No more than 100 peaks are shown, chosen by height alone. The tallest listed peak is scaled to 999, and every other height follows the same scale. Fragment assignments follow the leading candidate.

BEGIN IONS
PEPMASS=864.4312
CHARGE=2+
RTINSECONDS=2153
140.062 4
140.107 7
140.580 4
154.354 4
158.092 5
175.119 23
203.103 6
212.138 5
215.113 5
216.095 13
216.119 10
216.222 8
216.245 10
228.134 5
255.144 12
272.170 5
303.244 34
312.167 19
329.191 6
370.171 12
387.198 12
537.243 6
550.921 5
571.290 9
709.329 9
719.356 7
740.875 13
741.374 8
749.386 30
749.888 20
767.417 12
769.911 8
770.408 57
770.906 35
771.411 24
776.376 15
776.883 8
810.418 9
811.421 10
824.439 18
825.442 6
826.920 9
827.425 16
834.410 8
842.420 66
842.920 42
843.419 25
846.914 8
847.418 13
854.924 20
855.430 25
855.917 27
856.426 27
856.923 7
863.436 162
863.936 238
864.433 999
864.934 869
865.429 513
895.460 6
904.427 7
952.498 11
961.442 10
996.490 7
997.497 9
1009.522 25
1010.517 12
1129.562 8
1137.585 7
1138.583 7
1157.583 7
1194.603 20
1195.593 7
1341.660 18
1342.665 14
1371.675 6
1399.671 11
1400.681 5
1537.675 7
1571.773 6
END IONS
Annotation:
| m/z | ion |
|---|---|
| 175.12 | y(1) +R |
| 272.17 | y(2) +P |
| 329.19 | y(3) +G |
| 571.29 | y(6) +GGQ |
| 767.42 | y(8) +PV |
| 824.44 | y(9) +G |
| 895.46 | y(10) +A |
| 952.50 | y(11) +G |
| 1009.52 | y(12) +G |
| 1137.59 | y(13) +Q |
| 1194.60 | y(14) +G |
| 1341.66 | y(15) +F |
| 749.39 | y(16)++ +R |
| 387.20 | b(3) +TER |
| 719.36 | b(6) +FGQ |
| 776.38 | b(7) +G |
| 904.43 | b(9) +GA |
| 961.44 | b(10) +G |
| 1157.58 | b(12) +PV |
| 1399.67 | b(15) +GGQ |
| 158.09 | y(1)-NH3 |
| 255.14 | y(2)-NH3 |
| 312.17 | y(3)-NH3 |
| 740.88 | y(16)-NH3++ |
| 370.17 | b(3)-NH3 |
| 203.10 | a(2) |
| 1371.68 | a(15) |
| 855.43 | precursor-H2O++ |
| 855.92 | precursor-NH3++ |
| 864.43 | precursor++ |
| 741.37 | y(16)-NH3++ isotope |
| 749.89 | y(16)++ isotope |
| 825.44 | y(9) isotope |
| 856.43 | precursor-NH3++ isotope |
| 856.92 | precursor-NH3++ 2nd isotope |
| 864.93 | precursor++ isotope |
| 865.43 | precursor++ 2nd isotope |
| 1010.52 | y(12) isotope |
| 1138.58 | y(13) isotope |
| 1342.67 | y(15) isotope |
| 1400.68 | b(15) isotope |
Peptide call: TERFGQGGAGPVGGQGPR
P(correct): 0.99
Modified residues: none
Elemental formula: C72H114N26O24
Mass error: -1.2 ppm
Intensity explained: 76%
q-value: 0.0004
Species: Homo sapiens
Residues the ladder does not order: T1-E2, P11-V12, G13-Q15

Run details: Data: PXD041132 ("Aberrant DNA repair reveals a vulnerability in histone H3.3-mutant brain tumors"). The sample analysed here came from Homo sapiens. Experimental condition: strain: U2OS; material: cells (histone gel bands from total extract). The digest was prepared with trypsin. Mass spectrometer Q Exactive HF, fragmentation HCD.